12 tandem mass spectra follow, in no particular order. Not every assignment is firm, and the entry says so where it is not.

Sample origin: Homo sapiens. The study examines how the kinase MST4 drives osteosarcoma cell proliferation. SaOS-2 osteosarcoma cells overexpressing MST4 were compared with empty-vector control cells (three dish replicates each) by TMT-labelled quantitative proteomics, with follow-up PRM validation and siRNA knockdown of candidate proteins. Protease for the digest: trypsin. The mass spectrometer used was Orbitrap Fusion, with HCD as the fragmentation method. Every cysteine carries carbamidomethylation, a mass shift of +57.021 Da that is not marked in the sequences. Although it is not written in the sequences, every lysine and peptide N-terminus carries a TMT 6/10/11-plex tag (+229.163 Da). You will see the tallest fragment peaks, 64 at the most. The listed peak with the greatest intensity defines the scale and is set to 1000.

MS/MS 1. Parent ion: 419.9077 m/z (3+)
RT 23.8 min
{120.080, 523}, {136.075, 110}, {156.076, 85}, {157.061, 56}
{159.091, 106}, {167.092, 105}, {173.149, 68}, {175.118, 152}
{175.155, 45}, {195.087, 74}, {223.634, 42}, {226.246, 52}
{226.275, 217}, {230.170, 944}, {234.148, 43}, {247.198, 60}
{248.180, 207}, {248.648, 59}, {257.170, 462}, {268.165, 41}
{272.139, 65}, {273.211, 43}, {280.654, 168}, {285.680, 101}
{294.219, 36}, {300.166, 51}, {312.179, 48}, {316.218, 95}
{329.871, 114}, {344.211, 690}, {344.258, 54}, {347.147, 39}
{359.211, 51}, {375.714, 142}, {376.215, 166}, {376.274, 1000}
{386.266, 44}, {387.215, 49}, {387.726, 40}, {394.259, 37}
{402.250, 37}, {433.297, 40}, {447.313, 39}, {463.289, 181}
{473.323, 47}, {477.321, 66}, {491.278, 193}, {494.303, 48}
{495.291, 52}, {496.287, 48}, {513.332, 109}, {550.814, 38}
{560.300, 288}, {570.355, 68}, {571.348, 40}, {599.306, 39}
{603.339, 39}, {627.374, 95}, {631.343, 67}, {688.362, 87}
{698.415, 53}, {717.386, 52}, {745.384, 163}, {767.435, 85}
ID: NFS(-18.01)AGGHK (0.90)
Mods: dehydration on S3
Formula: C51[13C]8H90N14[15N]2O14
Intensity explained: 65%
Backbone bonds with an ion: 7 of 7
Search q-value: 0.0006
Order not shown by the fragments: none
Annotation:
376.274  y1+
513.332  y2+
257.170  y2++
570.355  y3+
285.680  y3++
627.374  y4+
698.415  y5+
767.435  y6+
344.211  b1+
491.278  b2+
560.300  b3+
631.343  b4+
688.362  b5+
745.384  b6+
316.218  a1+
463.289  a2+
603.339  a4+
717.386  a6+
167.092  internal-GH-CO
195.087  internal-GH
120.080  imm. F
230.170  whole tag

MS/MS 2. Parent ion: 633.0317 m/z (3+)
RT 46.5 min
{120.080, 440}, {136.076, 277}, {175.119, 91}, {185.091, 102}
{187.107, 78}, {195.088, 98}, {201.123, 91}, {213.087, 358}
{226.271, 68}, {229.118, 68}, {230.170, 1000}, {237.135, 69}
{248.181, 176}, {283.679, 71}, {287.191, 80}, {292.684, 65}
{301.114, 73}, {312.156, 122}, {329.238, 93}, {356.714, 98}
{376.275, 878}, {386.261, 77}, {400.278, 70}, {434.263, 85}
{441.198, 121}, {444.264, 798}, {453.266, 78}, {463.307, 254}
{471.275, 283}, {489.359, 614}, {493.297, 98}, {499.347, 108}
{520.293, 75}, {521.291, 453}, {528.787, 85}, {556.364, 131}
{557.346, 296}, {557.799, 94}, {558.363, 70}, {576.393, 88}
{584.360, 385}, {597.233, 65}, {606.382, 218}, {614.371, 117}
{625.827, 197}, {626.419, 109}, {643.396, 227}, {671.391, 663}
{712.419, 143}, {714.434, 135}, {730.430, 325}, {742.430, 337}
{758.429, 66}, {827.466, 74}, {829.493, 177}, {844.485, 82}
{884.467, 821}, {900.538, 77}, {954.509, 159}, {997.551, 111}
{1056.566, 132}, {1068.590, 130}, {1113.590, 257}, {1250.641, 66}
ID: GPSLQGDLAVSGD(-18.01)IK (0.80) / GPSLQGDLAVS(-18.01)GDIK (0.05)
Annotation, assuming the first:
376.275  y1+
489.359  y2+
643.396  y4+
730.430  y5+
829.493  y6+
900.538  y7+
287.191  b1+
471.275  b3+
584.360  b4+
712.419  b5+
884.467  b7+
997.551  b8+
1068.590  b9+
356.714  y5-H2O++
453.266  b3-H2O+
556.364  a4+
301.114  internal-QGD
230.170  whole tag

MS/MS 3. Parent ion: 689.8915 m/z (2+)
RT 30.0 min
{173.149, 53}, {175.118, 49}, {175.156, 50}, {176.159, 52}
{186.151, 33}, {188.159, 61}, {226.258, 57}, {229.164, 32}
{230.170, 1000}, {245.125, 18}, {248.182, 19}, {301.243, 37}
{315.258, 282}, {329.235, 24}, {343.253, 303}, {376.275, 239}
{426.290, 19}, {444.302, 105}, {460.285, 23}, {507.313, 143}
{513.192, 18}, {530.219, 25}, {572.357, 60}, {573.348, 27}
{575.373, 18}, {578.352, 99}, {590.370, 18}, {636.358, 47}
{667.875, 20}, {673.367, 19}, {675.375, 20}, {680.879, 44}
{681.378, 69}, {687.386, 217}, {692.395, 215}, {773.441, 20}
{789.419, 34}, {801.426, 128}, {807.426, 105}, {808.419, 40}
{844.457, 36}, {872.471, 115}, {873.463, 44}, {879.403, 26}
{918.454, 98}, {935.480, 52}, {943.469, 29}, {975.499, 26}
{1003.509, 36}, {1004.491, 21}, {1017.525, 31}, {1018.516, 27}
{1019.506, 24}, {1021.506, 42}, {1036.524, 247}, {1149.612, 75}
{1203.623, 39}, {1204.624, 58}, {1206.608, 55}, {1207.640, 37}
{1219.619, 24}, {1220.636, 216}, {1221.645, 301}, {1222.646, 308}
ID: ITQN(+0.98)NAMK (0.99)
Mods: deamidation on N4
Formula: C53[13C]8H105N13[15N]2O18S
Intensity explained: 63%
Backbone bonds with an ion: 7 of 7
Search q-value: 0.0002
Order not shown by the fragments: none
Annotation:
376.275  y1+
507.313  y2+
578.352  y3+
692.395  y4+
807.426  y5+
935.480  y6+
1036.524  y7+
343.253  b1+
444.302  b2+
572.357  b3+
687.386  b4+
801.426  b5+
872.471  b6+
1003.509  b7+
675.375  y4-NH3+
918.454  y6-NH3+
1018.516  y7-H2O+
1019.506  y7-NH3+
426.290  b2-H2O+
315.258  a1+
680.879  precursor-H2O++
681.378  precursor-NH3++
230.170  whole tag

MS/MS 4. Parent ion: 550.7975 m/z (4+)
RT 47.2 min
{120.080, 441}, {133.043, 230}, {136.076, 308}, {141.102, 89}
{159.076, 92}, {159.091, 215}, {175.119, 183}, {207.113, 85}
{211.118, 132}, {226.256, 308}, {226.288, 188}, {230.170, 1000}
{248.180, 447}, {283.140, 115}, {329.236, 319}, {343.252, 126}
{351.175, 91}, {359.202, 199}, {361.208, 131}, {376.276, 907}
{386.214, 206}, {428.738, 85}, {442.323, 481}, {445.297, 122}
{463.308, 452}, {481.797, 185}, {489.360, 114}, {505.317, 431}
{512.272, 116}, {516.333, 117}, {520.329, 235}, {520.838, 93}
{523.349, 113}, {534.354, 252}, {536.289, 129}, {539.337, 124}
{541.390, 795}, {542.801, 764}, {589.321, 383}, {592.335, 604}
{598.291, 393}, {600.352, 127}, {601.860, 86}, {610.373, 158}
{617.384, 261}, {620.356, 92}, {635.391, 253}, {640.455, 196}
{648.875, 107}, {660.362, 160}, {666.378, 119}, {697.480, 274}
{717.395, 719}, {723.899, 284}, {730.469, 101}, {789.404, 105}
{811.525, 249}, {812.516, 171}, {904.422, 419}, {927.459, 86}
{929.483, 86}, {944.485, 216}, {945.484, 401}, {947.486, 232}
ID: MLDAEDIVGT(-18.01)ARPDEK (0.85)
Mods: dehydration on T10
Formula: C89[13C]8H160N22[15N]2O31S
Intensity explained: 36%
Backbone bonds with an ion: 10 of 15
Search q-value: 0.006
Order not shown by the fragments: L2-D3, G9-R12, P13-D14
Annotation:
376.276  y1+
505.317  y2+
717.395  y4+
359.202  y4++
542.801  y8++
592.335  y9++
648.875  y10++
361.208  b1+
589.321  b3+
660.362  b4+
789.404  b5+
904.422  b6+
428.738  y5-NH3++
230.170  whole tag

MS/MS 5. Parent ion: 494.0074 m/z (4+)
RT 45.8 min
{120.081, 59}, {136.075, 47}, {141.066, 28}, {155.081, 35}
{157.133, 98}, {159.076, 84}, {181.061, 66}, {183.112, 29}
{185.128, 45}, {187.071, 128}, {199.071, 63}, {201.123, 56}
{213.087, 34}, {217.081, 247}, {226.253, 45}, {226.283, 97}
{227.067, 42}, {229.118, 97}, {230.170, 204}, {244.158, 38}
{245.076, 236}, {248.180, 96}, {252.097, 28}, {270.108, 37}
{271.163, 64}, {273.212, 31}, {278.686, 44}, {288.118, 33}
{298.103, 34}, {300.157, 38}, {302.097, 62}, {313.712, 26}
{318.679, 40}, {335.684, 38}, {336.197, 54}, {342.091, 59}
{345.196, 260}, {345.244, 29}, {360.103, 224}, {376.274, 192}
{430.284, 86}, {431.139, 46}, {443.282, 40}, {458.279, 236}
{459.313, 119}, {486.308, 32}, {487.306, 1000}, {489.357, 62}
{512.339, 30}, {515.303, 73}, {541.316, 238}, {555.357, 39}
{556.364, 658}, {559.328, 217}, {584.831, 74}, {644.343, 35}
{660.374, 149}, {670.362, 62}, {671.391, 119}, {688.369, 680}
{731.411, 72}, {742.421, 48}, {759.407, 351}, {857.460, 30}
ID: DLTEALDEDADPT(-18.01)K (0.90)
Mods: dehydration on T13
Formula: C79[13C]8H139N17[15N]2O32
Intensity explained: 69%
Backbone bonds with an ion: 11 of 13
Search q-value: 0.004
Order not shown by the fragments: L6-E8
Annotation:
376.274  y1+
459.313  y2+
556.364  y3+
278.686  y3++
671.391  y4+
336.197  y4++
742.421  y5+
857.460  y6+
345.196  b1+
458.279  b2+
559.328  b3+
688.369  b4+
759.407  b5+
541.316  b3-H2O+
670.362  b4-H2O+
430.284  a2+
660.374  a4+
731.411  a5+
157.133  internal-AL-CO
159.076  internal-DA-CO
185.128  internal-AL
187.071  internal-DA
201.123  internal-LD-CO
213.087  internal-DP
217.081  internal-DE-CO
227.067  internal-DE-H2O
229.118  internal-LD
245.076  internal-DE
302.097  internal-DAD
342.091  internal-DED-H2O
360.103  internal-DED
431.139  internal-DEDA
230.170  whole tag

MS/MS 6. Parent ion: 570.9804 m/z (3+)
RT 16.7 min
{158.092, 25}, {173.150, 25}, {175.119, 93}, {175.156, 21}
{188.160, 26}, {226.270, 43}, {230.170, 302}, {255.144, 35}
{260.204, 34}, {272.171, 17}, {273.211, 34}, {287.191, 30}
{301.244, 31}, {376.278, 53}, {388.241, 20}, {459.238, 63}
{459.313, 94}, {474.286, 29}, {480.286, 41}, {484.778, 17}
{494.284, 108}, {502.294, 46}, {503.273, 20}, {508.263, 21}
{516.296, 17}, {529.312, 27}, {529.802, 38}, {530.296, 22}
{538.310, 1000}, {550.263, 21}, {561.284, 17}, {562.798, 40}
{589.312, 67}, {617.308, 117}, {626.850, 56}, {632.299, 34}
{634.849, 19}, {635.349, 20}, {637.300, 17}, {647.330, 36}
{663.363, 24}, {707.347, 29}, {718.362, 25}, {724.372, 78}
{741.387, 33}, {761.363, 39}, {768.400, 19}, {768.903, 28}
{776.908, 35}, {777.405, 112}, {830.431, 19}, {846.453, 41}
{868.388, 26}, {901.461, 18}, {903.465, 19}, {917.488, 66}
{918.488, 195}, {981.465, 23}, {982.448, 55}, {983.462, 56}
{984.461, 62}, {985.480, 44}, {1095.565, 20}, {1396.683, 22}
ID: GGN(+0.98)GGGKPPSGPNR (0.70)
Annotation:
175.119  y1+
724.372  y7+
626.850  y11++
287.191  b1+
459.238  b3+
494.284  b7++
634.849  b10++
663.363  b11++
158.092  y1-NH3+
707.347  y7-NH3+
230.170  whole tag
635.349  b10++ isotope

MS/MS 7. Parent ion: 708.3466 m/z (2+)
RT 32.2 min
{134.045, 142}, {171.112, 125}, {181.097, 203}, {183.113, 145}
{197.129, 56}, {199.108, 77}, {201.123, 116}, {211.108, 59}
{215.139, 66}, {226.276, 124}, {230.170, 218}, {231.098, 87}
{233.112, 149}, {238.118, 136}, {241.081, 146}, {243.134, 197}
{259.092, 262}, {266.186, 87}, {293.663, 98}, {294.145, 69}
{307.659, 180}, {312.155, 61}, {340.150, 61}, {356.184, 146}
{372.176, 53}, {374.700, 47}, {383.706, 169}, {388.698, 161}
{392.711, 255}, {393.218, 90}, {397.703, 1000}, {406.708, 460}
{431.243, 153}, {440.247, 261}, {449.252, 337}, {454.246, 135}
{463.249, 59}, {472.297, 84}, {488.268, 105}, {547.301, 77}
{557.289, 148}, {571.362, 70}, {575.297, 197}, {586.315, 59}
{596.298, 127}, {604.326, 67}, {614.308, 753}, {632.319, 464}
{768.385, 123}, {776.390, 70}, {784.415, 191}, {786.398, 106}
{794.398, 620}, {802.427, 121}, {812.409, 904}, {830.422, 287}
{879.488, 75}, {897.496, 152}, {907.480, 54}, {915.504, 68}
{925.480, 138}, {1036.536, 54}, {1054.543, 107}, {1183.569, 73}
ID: GGSGSGPT(-18.01)IEEVD (0.45) / GGSGS(-18.01)GPTIEEVD (0.35)
Annotation, assuming the first:
134.045  y1+
233.112  y2+
431.243  b3+
488.268  b4+
575.297  b5+
632.319  b6+
812.409  b8+
925.480  b9+
1054.543  b10+
1183.569  b11+
557.289  b5-H2O+
614.308  b6-H2O+
794.398  b8-H2O+
907.480  b9-H2O+
1036.536  b10-H2O+
547.301  a5+
604.326  a6+
784.415  a8+
897.496  a9+
238.118  internal-GPT(-18.01)
372.176  internal-IEE
230.170  whole tag

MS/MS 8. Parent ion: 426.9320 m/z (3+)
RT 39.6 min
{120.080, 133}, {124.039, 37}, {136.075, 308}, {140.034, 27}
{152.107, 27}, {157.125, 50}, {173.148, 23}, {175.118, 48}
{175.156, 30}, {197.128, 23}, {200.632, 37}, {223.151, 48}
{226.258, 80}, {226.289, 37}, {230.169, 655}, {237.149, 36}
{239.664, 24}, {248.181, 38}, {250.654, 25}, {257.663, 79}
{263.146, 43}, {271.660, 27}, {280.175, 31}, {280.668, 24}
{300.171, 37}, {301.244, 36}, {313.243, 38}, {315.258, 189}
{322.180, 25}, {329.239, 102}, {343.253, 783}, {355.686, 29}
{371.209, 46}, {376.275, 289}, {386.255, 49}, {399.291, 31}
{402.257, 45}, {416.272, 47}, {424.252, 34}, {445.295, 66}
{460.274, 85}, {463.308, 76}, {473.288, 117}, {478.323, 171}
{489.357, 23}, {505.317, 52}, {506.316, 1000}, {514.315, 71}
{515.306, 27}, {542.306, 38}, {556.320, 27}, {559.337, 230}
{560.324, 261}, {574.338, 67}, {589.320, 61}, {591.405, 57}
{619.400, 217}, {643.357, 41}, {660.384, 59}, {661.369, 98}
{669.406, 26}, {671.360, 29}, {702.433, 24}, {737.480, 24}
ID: LYLTNS(-18.01)K (0.70) / LYLT(-18.01)NSK (0.15)
Annotation, assuming the first:
376.275  y1+
445.295  y2+
223.151  y2++
559.337  y3+
280.175  y3++
660.384  y4+
343.253  b1+
506.316  b2+
619.400  b3+
542.306  y3-NH3+
271.660  y3-NH3++
643.357  y4-NH3+
322.180  y4-NH3++
702.433  b4-H2O+
315.258  a1+
478.323  a2+
591.405  a3+
136.075  imm. Y
230.169  whole tag

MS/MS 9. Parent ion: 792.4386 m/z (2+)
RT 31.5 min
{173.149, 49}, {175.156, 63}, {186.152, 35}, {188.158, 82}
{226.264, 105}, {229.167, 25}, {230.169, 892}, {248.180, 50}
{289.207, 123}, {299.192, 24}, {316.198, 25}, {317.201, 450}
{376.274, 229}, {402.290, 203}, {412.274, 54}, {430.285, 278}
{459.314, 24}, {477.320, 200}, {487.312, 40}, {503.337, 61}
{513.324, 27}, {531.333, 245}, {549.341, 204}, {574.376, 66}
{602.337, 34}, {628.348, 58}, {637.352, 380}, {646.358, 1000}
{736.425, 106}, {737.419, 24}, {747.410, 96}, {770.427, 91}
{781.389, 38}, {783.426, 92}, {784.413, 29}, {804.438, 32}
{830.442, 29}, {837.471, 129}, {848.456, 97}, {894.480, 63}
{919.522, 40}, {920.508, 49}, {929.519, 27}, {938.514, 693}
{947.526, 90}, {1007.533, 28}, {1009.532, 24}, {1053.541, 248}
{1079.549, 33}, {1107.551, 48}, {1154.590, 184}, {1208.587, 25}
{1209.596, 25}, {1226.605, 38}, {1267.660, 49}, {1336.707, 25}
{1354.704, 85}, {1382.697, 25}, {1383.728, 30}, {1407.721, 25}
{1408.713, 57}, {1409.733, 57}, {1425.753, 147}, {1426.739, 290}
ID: SITN(+0.98)TTVCTK (0.99)
Mods: deamidation on N4
Formula: C61[13C]8H120N14[15N]2O23S
Intensity explained: 76%
Backbone bonds with an ion: 9 of 9
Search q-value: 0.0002
Order not shown by the fragments: none
Annotation:
376.274  y1+
477.320  y2+
637.352  y3+
736.425  y4+
837.471  y5+
938.514  y6+
1053.541  y7+
1154.590  y8+
1267.660  y9+
317.201  b1+
430.285  b2+
531.333  b3+
646.358  b4+
747.410  b5+
848.456  b6+
947.526  b7+
1107.551  b8+
459.314  y2-H2O+
920.508  y6-H2O+
412.274  b2-H2O+
513.324  b3-H2O+
628.348  b4-H2O+
830.442  b6-H2O+
929.519  b7-H2O+
289.207  a1+
402.290  a2+
503.337  a3+
919.522  a7+
783.426  precursor-H2O++
230.169  whole tag

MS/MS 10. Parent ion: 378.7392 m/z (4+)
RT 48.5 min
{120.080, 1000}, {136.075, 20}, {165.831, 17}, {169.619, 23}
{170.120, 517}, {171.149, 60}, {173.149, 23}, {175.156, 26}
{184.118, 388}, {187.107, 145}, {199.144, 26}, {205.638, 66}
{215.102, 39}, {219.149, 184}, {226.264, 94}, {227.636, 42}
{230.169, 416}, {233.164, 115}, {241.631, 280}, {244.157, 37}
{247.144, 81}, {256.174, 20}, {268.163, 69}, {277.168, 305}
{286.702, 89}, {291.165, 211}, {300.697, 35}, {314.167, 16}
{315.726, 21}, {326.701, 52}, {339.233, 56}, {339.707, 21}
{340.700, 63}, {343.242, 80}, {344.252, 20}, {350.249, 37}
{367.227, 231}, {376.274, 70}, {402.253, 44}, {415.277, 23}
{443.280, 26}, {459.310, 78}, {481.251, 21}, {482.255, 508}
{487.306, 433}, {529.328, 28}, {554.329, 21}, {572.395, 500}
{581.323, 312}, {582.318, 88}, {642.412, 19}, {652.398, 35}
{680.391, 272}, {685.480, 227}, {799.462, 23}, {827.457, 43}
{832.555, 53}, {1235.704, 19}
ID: HDVVFLIT(-18.01)K (0.90)
Mods: dehydration on T8
Formula: C67[13C]8H120N14[15N]2O16
Intensity explained: 70%
Backbone bonds with an ion: 8 of 8
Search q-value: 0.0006
Order not shown by the fragments: none
Annotation:
376.274  y1+
459.310  y2+
572.395  y3+
286.702  y3++
685.480  y4+
343.242  y4++
832.555  y5+
367.227  b1+
184.118  b1++
482.255  b2+
241.631  b2++
581.323  b3+
291.165  b3++
680.391  b4+
340.700  b4++
827.457  b5+
339.233  a1+
652.398  a4+
799.462  a5+
171.149  internal-VV-CO
187.107  internal-DV-CO
199.144  internal-VV
215.102  internal-DV
219.149  internal-VF-CO
247.144  internal-VF
120.080  imm. F
230.169  whole tag

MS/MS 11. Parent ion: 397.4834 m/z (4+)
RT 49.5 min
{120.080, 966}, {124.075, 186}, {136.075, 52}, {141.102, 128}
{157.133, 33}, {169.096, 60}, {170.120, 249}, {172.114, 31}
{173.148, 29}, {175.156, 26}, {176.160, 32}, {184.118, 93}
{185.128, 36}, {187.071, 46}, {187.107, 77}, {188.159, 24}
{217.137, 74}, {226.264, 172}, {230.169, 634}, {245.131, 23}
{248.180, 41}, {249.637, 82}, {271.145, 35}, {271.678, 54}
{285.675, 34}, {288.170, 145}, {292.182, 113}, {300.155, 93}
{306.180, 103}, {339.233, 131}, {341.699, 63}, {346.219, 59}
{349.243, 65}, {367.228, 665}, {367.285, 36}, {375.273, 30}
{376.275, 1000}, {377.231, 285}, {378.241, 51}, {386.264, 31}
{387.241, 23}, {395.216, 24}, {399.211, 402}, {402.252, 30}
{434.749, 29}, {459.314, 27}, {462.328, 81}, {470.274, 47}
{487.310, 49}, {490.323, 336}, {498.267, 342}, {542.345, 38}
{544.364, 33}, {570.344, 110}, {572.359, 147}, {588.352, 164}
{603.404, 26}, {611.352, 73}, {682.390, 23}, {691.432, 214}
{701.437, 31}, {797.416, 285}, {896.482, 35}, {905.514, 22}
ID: HMLADVFS(-18.01)VK (0.85)
Mods: dehydration on S8
Formula: C68[13C]8H121N15[15N]2O17S
Intensity explained: 66%
Backbone bonds with an ion: 8 of 9
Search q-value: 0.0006
Order not shown by the fragments: S8-V9
Annotation:
376.275  y1+
544.364  y3+
691.432  y4+
346.219  y4++
367.228  b1+
184.118  b1++
498.267  b2+
249.637  b2++
611.352  b3+
306.180  b3++
682.390  b4+
341.699  b4++
797.416  b5+
399.211  b5++
896.482  b6+
387.241  y5-NH3++
339.233  a1+
470.274  a2+
141.102  internal-S(-18.01)V-CO
157.133  internal-LA-CO
169.096  internal-S(-18.01)V
185.128  internal-LA
187.071  internal-AD
217.137  internal-ML-CO
245.131  internal-ML
300.155  internal-LAD
120.080  imm. F
230.169  whole tag

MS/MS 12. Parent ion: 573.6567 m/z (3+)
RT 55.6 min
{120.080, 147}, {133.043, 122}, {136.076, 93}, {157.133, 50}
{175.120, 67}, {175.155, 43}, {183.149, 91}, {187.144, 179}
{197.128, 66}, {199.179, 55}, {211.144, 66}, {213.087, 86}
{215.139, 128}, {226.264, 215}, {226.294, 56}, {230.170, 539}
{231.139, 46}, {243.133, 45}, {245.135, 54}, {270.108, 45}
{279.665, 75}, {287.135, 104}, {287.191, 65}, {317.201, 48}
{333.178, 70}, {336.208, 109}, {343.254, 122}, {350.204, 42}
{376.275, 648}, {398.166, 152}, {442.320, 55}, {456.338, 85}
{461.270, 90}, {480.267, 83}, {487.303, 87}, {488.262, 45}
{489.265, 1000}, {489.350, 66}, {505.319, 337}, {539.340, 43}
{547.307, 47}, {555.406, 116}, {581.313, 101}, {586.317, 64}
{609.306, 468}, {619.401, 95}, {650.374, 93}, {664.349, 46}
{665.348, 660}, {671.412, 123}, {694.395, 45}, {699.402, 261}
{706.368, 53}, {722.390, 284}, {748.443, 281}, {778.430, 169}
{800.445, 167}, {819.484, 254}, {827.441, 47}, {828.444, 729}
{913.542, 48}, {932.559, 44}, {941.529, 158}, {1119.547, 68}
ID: GW(+15.99)PLELLCEK (0.75) / GW(+15.99)PLELICEK (0.15)
Annotation, assuming the first:
376.275  y1+
505.319  y2+
665.348  y3+
333.178  y3++
778.430  y4+
287.191  b1+
489.265  b2+
586.317  b3+
699.402  b4+
828.444  b5+
941.529  b6+
487.303  y2-H2O+
461.270  a2+
800.445  a5+
183.149  internal-PL-CO
211.144  internal-PL
215.139  internal-LE-CO
243.133  internal-LE
133.043  imm. C(cam)
230.170  whole tag